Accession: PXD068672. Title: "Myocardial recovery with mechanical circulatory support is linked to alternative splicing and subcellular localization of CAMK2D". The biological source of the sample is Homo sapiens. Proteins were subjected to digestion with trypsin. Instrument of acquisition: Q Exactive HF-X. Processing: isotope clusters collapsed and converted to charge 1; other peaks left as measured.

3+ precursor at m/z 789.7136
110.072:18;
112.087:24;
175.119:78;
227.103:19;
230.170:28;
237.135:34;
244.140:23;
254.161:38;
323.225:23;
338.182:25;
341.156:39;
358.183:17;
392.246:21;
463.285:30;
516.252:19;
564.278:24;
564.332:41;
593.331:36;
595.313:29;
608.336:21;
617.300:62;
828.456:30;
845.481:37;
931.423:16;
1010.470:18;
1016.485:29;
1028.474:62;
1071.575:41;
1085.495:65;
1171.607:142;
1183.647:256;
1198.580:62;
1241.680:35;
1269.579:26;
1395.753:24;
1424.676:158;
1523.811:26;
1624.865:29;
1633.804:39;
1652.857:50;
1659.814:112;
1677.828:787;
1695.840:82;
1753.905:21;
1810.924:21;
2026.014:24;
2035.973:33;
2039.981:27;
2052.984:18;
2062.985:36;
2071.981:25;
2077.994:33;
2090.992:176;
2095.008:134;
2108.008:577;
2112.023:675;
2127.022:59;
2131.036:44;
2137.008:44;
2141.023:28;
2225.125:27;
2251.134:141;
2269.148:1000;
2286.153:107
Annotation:
y(16)-H3PO4 1677.828
y(14)-H3PO4 1424.676
y(1) 175.119
y(11)-H3PO4 1085.495
y(12)-H3PO4 1198.580
y(10)-H3PO4 1028.474
y(6)-H3PO4 617.300
b(13) 1652.857
a(3) 564.332
b(7) 1071.575
b(5) 845.481
b(9) 1241.680
b(2) 463.285
b(5)-NH3 828.456
a(13) 1624.865
b(12) 1523.811
imm(R-NH3) 112.087
b(17) 2026.014
b(11) 1395.753
y(2)-H3PO4 244.140
b(15) 1810.924
b(14) 1753.905
b(1) 392.246
y(5)-H3PO4 516.252
y(3)-H3PO4 358.183
y(9)-H3PO4 931.423
Rank 1: [TMTpro]-SAEPRPELGPGQETGTNS[Phospho]R
Probability: 98%
Other contenders: none in contention
Molecular formula: C88[13C]7H157N28[15N]2O38P
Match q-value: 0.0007
Protein match: Microtubule cross-linking factor 1 (MTCL1, Q9Y4B5)
Order not shown by the fragments: E3-R5, P6-E7, L8-G9, P10-G11, T16-N17